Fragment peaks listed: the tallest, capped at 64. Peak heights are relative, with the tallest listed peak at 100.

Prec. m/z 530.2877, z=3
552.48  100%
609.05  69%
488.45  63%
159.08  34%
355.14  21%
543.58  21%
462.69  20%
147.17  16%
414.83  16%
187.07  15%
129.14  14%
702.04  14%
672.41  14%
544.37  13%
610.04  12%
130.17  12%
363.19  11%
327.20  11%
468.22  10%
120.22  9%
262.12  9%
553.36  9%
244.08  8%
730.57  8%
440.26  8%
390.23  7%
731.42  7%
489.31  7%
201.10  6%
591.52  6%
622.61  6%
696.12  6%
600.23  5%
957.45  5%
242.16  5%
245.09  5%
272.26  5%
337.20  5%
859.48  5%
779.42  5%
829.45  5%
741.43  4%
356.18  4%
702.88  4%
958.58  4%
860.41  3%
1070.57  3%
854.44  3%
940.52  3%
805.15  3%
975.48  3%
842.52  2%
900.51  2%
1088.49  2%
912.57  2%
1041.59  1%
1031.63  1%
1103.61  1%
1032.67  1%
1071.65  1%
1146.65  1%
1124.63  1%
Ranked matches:
- EGWLQFRPLVTDK (prob. 0.99)
Elemental formula: C74H113N19O20
Calculated monoisotopic mass: 1587.8409 Da
Mass error: +0.2 ppm
Explained intensity: 65%
Taxon: Mus musculus
Precursor neutral mass: 1587.841 Da
Ions assigned:
120.22  immonium F
129.14  y1-H2O
147.17  y1
159.08  immonium W
187.07  b2
244.08  y2-H2O or b4^2+
262.12  y2
355.14  b3-H2O
356.18  b3-H2O iso1
363.19  y3
414.83  y7^2+
468.22  b4-H2O
488.45  y8^2+
552.48  y9^2+
609.05  y10^2+
672.41  y6
702.04  y11^2+
730.57  y12^2+
975.48  y8
1103.61  y9

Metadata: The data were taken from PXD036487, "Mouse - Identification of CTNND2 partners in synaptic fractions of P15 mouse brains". Sample: Mus musculus. The sample: strain: Swiss; material: brain synaptic membrane fraction; time: postnatal day 15. Proteolysis: trypsin. Precursors were fragmented using HCD; instrument: Orbitrap Fusion. Expect fragment mass errors of up to 0.5 m/z.